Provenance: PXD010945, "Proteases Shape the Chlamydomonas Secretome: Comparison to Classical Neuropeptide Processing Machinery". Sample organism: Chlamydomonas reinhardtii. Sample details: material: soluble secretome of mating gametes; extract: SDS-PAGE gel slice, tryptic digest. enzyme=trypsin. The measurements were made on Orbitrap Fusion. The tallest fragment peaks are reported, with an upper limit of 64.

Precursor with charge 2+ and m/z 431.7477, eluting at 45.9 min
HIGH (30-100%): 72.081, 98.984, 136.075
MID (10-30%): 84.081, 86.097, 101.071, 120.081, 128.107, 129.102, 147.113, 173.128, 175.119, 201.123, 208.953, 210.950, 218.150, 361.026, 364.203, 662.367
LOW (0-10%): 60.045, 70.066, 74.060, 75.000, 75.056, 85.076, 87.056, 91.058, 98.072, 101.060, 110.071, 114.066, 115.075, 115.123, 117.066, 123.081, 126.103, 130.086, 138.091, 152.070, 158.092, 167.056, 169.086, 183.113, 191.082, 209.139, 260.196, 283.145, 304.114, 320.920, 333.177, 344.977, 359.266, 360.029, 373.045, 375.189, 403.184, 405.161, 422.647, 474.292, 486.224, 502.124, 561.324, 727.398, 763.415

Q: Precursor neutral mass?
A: 861.481 Da, from (m/z − 1.00728) × 2.

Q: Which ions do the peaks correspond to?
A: 147.113 is y1 +K, 260.196 is y2 +L, 359.266 is y3 +V, 474.292 is y4 +D, 561.324 is y5 +S, 662.367 is y6 +T, 763.415 is y7 +T, 201.123 is b2 +VT, 129.102 is y1-H2O, 130.086 is y1-NH3, 183.113 is b2-H2O, 486.224 is b5-H2O, 173.128 is a2, 304.114 is internal-TSD, 403.184 is internal-TSDV, 405.161 is internal-TTSD, 60.045 is imm(S), 72.081 is imm(V), 74.060 is imm(T), 84.081 is imm(K-NH3), 86.097 is imm(L/I)

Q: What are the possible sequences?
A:
1) VTTSDVLK (firm, 99%)

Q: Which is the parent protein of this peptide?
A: L-dopachrome isomerase (CHLRE_17g700100v5, A8IQJ2), residues 15 to 22.

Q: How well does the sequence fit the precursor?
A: The calculated value is m/z 431.7477, and the resulting error is +0.1 ppm.

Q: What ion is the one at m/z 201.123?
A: At m/z 201.123: b2, corresponding to the first 2 residues (VT), charge 1+.